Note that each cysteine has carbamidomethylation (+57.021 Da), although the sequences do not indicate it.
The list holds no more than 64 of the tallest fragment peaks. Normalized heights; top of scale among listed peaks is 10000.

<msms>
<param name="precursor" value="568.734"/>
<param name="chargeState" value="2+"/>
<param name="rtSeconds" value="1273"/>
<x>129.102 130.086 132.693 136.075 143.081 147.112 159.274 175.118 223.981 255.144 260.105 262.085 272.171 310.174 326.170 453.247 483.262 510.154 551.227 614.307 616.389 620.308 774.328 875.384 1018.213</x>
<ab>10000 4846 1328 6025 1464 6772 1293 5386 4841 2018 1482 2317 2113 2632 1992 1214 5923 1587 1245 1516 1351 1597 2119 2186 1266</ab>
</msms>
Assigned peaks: 175.118: y1, 272.171: y2, 483.262: y4, 614.307: y5, 774.328: y6, 875.384: y7, 262.085: b2, 255.144: y2-NH3
Ranked matches:
1. M[+15.9949]NTCMPNPR 99%
Molecular formula: C43H73N15O15S3
Calculated mass: 1135.4573 Da
Explained intensity: 32%
Bond coverage: 6 of 8
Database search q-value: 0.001
Protein's organism: Mus musculus
Observed mass: 1135.453 Da

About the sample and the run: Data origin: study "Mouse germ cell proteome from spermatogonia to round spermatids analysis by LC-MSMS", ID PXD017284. This sample is of Mus musculus origin. Lysis in urea/thiourea/SDS buffer, DTT reduction, IAM alkylation, trypsin digestion; high-pH reversed-phase fractionation into five fractions; Ultimate 3000 nanoLC with Q Exactive HF data-dependent MS/MS. The digestion used trypsin. Instrument used: Q Exactive HF. Fragmentation used: HCD.